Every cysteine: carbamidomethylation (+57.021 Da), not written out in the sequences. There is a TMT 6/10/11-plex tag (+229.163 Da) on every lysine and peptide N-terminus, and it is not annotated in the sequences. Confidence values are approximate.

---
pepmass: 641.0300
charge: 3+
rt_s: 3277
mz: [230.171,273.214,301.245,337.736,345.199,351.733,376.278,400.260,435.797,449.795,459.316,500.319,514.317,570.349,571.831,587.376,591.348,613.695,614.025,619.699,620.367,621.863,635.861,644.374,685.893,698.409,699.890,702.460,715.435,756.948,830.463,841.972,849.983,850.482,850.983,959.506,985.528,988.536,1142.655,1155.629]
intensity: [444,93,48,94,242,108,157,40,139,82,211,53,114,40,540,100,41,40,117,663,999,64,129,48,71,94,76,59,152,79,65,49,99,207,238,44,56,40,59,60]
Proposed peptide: DKPVEDQQM(+15.99)K 99%
Mods: oxidation on M9
Formula: C74[13C]12H144N17[15N]3O26S
Explained intensity: 55%
Cleavages seen: 9 of 9
Taxon: Desulfitobacterium hafniense
Fragment matches: precursor-CH4SO+++ (619.699); b6++ (571.831); whole tag (230.171); b1+ (345.199); y2-CH4SO+ (459.316); y1+ (376.278); y4-CH4SO+ (715.435); b7++ (635.861); b5++ (514.317); b2++ (351.733); y3-CH4SO+ (587.376); b4++ (449.795); b8++ (699.890); y5-CH4SO+ (830.463); y8-CH4SO+ (1155.629); b2+ (702.460); b6+ (1142.655); y6-CH4SO+ (959.506); b3++ (400.260)

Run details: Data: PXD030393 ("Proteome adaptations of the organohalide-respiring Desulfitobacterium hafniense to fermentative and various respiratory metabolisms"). Sample from Desulfitobacterium hafniense DCB-2. Sample details: strain: DCB-2; material: cells; extract: OFF-Gel peptide fraction; fraction: 02. The enzyme used for digestion was trypsin. How were the spectra acquired? On Orbitrap Fusion Lumos, using HCD.